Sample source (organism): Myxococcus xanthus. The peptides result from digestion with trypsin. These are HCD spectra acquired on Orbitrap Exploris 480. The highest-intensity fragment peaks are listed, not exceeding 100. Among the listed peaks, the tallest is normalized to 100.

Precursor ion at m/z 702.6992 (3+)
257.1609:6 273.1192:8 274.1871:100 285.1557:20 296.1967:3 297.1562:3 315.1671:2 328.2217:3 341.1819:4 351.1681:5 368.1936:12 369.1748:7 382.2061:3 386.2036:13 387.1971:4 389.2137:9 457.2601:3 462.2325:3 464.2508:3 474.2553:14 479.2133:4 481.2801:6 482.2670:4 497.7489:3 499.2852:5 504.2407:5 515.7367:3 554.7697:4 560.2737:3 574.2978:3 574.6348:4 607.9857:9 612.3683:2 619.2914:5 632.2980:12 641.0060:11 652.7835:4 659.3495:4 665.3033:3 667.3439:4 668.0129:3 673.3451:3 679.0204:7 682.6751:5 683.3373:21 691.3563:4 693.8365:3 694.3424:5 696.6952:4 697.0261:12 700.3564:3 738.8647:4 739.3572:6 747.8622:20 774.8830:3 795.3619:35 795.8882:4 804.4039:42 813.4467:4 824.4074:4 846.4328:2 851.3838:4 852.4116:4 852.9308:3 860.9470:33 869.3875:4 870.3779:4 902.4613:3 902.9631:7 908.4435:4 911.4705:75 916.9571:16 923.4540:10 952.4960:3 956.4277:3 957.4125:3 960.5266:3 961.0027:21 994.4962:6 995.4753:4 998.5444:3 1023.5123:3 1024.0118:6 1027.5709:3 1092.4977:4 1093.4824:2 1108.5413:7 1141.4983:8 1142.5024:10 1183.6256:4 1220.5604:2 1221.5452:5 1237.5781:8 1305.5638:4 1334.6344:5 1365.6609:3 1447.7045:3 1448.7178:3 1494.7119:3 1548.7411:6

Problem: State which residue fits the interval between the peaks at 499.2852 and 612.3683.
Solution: The separation is 113.0831, consistent with leucine or isoleucine (L/I) at residue mass 113.0841.

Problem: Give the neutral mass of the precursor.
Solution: That works out to 2105.076 Da: (m/z − 1.00728) × 3.

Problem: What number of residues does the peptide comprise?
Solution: A total of 18 residues.

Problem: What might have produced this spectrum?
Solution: ANVTLLEKENAKYQDDVR
Chance of being right: 0.99
Next best: none

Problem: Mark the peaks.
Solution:
274.1871  y2
911.4705  y15^2
804.4039  y13^2
795.3619  y6
860.9470  y14^2
961.0027  y16^2
683.3373  y11^2
747.8622  y12^2
285.1557  b3
916.9571  b16^2
386.2036  b4
368.1936  b4-H2O
632.2980  y5
697.0261  prec-NH3^3
641.0060  y16^3
923.4540  y7
389.2137  y3
607.9857  y15^3
1237.5781  y10
1108.5413  y9
902.9631  y15-NH3^2
679.0204  y17^3
369.1748  b4-NH3
481.2801  b5-H2O
257.1609  a3
994.4962  y8
739.3572  y12-NH3^2
504.2407  y4
619.2914  y10^2
499.2852  b5
554.7697  y9^2
795.8882  y13-NH3^2
1183.6256  b11
738.8647  y12-H2O^2
482.2670  b5-NH3
908.4435  b16-NH3^2
696.6952  prec-H2O^3
1494.7119  y12
902.4613  y15-H2O^2
1365.6609  y11
328.2217  int TLL
462.2325  y7^2
952.4960  y16-NH3^2
297.1562  int NVT-H2O
998.5444  b9
497.7489  y8^2
612.3683  b6
315.1671  int NVT
1220.5604  y10-NH3